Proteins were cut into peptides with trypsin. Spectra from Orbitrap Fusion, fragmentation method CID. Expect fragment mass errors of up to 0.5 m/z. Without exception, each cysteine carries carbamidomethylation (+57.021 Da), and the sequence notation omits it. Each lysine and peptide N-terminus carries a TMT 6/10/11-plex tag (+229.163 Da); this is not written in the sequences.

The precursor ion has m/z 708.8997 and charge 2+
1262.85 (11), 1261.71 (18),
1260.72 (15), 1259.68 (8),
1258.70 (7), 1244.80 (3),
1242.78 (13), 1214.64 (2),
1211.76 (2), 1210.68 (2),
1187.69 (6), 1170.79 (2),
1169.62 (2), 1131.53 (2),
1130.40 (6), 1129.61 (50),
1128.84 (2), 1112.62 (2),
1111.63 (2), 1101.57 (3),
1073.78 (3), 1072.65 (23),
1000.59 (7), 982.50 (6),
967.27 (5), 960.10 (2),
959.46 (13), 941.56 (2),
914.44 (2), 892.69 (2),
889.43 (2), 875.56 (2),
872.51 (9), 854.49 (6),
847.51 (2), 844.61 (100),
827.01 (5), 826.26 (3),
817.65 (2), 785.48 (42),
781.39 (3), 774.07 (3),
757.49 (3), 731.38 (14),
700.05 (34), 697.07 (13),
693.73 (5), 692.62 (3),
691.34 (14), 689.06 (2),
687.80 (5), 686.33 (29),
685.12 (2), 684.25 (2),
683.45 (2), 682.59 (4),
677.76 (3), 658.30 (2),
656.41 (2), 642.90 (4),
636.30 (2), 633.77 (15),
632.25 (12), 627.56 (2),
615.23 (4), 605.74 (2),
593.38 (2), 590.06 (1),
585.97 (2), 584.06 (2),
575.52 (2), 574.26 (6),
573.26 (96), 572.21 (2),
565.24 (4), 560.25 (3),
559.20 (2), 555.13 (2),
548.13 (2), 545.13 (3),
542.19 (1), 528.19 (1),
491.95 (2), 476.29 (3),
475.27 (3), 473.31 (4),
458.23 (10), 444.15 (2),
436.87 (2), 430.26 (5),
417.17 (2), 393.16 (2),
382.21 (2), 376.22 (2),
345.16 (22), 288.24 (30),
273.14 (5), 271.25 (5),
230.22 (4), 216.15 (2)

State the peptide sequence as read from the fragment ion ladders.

Precursor record: m/z 708.8997 | charge 2+ | neutral mass 1415.785 Da.

Here is the y series, read from the C-terminus and starting from water plus a proton (19.018):
y2 288.24: +269.22 = a mass that would fit L/I + R
y ion 632.25: +344.01 = a gap, not read here
y ion 731.38: +99.13 = V
y ion 844.61: +113.23 = L/I
y ion 959.46: +114.85 = D
y ion 1072.65: +113.19 = L/I
The gap from the last y ion to the whole peptide (MH+) is 344.14, which corresponds to D with the terminal +229.16

b ions in order from the N-terminus, measured from a proton (1.007):
b1 345.16: +344.15 = D with the terminal +229.16
b2 458.23: +113.07 = L/I
b3 573.26: +115.03 = D
b4 686.33: +113.07 = L/I
b5 785.48: +99.15 = V
b6 872.51: +87.03 = S
b7 1000.59: +128.08 = Q
b8 1129.61: +129.02 = E
b9 1242.78: +113.17 = L/I
Interval from the last b ion to the full peptide (MH+ less H2O): 156.00 = R

The spectrum matches DLDIVSQELR, whose calculated mass is 1415.782 Da. Telling L from I takes more than these masses.

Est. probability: 99%
Peak annotations: y2-NH3 271.25; y2 288.24; b1 345.16; a2 430.26; b2 458.23; b3 573.26; b3 iso1 574.26; y5-NH3 615.23; y5 632.25; a4 658.30; b4 686.33; p-H2O 2+ 700.05; y6 731.38; a5 757.49; b5 785.48; y7 844.61; b6-H2O 854.49; b6 872.51; y8-H2O 941.56; y8 959.46; b7-H2O 982.50; b7 1000.59; y9 1072.65; y9 iso1 1073.78; b8-H2O 1111.63; b8 1129.61; b9 1242.78